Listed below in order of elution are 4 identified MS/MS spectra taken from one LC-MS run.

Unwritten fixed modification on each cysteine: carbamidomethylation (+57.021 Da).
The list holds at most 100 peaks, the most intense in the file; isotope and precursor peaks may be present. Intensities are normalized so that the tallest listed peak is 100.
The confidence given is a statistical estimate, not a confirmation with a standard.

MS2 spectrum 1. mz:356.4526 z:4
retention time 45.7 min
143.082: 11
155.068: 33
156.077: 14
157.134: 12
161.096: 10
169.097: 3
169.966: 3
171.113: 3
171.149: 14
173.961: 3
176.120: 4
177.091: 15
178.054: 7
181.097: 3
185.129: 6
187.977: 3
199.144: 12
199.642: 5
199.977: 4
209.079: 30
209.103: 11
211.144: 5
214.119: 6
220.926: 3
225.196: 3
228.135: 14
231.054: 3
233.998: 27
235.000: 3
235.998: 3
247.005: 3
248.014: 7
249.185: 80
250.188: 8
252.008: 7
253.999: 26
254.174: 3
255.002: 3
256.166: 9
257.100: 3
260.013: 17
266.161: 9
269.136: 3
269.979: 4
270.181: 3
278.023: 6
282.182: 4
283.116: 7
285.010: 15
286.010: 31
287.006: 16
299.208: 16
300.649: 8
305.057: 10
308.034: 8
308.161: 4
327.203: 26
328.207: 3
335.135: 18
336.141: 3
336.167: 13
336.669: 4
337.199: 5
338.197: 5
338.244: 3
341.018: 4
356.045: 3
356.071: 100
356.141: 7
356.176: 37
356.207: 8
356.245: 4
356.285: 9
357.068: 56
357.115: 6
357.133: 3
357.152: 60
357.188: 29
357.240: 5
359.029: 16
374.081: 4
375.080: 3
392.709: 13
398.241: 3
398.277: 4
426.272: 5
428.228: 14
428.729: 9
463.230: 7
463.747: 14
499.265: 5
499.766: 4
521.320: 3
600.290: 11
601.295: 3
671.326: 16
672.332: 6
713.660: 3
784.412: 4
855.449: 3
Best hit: VVAGVATALGHKYH, probability 0.90
Fragment assignments: 156.077 y1, 171.149 a2, 199.144 b2, 270.181 b3, 299.208 a4, 327.203 b4, 328.207 b4 iso1, 398.277 a5, 426.272 b5, 463.747 y8(2+), 499.265 y9(2+), 499.766 y9(2+) iso1

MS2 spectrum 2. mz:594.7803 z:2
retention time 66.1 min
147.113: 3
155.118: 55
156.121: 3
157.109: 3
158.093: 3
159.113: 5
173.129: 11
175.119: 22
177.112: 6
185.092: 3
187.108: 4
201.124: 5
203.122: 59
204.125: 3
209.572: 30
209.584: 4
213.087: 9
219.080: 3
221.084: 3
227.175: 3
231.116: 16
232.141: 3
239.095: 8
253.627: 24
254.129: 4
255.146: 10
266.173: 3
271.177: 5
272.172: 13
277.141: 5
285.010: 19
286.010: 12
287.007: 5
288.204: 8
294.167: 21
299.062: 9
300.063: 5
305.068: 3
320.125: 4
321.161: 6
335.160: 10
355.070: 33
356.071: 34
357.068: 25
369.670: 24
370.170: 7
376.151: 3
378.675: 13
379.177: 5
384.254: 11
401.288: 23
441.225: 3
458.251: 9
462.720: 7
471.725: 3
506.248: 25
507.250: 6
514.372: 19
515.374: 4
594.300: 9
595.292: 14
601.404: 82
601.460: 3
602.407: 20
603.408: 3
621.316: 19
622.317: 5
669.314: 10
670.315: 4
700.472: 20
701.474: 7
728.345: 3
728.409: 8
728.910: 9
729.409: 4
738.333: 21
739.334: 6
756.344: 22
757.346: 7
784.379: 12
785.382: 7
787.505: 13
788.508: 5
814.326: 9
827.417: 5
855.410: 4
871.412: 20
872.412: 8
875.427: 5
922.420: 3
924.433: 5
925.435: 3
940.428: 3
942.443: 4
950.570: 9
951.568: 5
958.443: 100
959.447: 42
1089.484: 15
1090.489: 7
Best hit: VMSSYYWPR, probability 0.99
Fragment assignments: 157.109 y1-H2O, 158.093 y1-NH3, 175.119 y1, 203.122 a2, 204.125 a2 iso1, 231.116 b2, 255.146 y2-NH3, 272.172 y2, 441.225 y3-NH3, 458.251 y3, 621.316 y4, 622.317 y4 iso1, 784.379 y5, 785.382 y5 iso1, 871.412 y6, 872.412 y6 iso1, 940.428 y7-H2O, 958.443 y7, 959.447 y7 iso1, 1089.484 y8, 1090.489 y8 iso1

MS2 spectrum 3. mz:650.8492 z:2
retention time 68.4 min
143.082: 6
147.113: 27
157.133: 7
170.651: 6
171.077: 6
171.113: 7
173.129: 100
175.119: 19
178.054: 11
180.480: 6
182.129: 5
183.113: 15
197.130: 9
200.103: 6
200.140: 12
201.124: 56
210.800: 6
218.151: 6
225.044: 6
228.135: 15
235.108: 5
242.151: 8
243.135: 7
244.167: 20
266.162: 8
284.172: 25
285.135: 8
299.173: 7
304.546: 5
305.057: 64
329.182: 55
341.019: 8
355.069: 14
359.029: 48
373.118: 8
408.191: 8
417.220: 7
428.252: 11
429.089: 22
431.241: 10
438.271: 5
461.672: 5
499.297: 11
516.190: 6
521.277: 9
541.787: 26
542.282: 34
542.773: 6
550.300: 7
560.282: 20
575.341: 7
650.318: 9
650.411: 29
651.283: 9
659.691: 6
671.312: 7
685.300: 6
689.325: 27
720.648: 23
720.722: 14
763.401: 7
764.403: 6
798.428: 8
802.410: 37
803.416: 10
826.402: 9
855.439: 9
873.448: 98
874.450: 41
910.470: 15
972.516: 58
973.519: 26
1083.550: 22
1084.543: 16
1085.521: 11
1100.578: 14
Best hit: SLQVALEEFHK, probability 0.99
Fragment assignments: 147.113 y1, 171.113 internal VA, 173.129 a2, 183.113 b2-H2O, 200.140 internal QV-CO, 201.124 b2, 228.135 internal QV, 242.151 internal LQ, 243.135 internal LE, 266.162 y2-H2O, 284.172 y2, 285.135 internal FH, 299.173 internal QVA, 329.182 b3, 428.252 b4, 431.241 y3, 541.787 y9-H2O(2+), 560.282 y4, 671.312 y5-H2O, 689.325 y5, 802.410 y6, 803.416 y6 iso1, 855.439 y7-H2O, 873.448 y7, 874.450 y7 iso1, 972.516 y8, 973.519 y8 iso1, 1083.550 y9-NH3, 1100.578 y9

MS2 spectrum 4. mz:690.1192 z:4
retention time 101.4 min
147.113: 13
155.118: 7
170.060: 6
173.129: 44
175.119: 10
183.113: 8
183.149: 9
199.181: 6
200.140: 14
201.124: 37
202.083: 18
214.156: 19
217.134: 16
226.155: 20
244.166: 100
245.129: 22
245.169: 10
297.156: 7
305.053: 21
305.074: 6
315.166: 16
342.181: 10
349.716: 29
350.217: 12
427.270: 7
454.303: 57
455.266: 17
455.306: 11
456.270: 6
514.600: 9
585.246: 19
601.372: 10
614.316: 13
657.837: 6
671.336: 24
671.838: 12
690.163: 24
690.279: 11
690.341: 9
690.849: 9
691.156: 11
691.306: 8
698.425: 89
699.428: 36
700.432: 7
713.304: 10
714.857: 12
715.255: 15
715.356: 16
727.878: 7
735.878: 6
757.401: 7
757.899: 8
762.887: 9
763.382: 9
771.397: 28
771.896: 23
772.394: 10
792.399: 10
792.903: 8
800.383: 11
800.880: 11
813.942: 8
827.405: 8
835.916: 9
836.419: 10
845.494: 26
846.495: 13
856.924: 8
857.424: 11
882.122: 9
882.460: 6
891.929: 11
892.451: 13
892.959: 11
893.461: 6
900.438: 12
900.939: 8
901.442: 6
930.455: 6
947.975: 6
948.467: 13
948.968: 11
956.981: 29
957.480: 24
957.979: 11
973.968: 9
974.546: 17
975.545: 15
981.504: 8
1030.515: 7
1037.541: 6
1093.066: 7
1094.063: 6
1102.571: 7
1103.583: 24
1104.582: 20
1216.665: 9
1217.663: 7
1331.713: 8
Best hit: LSNLQQLHLEHNNLEEFPFPLPK, probability 0.99
Fragment assignments: 147.113 y1, 173.129 a2, 183.113 b2-H2O, 201.124 b2, 202.083 internal SN, 217.134 internal FP-CO, 226.155 y2-H2O, 244.166 y2, 245.129 internal FP, 245.169 y2 iso1, 297.156 b3-H2O, 315.166 b3, 342.181 internal PFP, 349.716 y6(2+), 350.217 y6(2+) iso1, 454.303 y4, 455.266 internal PFPL, 455.306 y4 iso1, 456.270 internal PFPL iso1, 514.600 b13(3+), 601.372 y5, 698.425 y6, 699.428 y6 iso1, 700.432 y6 iso2, 762.887 b13-NH3(2+), 763.382 b13-NH3(2+) iso1, 771.397 b13(2+), 771.896 b13(2+) iso1, 772.394 b13(2+) iso2, 845.494 y7, 846.495 y7 iso1, 882.122 y22(3+), 882.460 y22(3+) iso1, 892.451 b15(2+), 892.959 b15(2+) iso1, 893.461 b15(2+) iso2, 947.975 b16-H2O(2+), 948.467 b16-NH3(2+), 948.968 b16-NH3(2+) iso1, 956.981 b16(2+), 957.480 b16(2+) iso1, 957.979 b16(2+) iso2, 1030.515 b17(2+), 1037.541 y17(2+), 1093.066 y18-NH3(2+), 1103.583 y9, 1104.582 y9 iso1, 1216.665 y10, 1217.663 y10 iso1

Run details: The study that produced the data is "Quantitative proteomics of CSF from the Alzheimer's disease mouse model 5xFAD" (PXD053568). The sample was obtained from Mus musculus. 5 µL CSF digested with LysC/trypsin in ammonium bicarbonate with deoxycholate, reduced and alkylated, STAGE-tip C18 desalting; EASY-nLC 1000, 120 min gradient, Q Exactive HF, DDA and DIA; label-free quantification. The proteins had been digested by trypsin. Instrument: Q Exactive HF, HCD.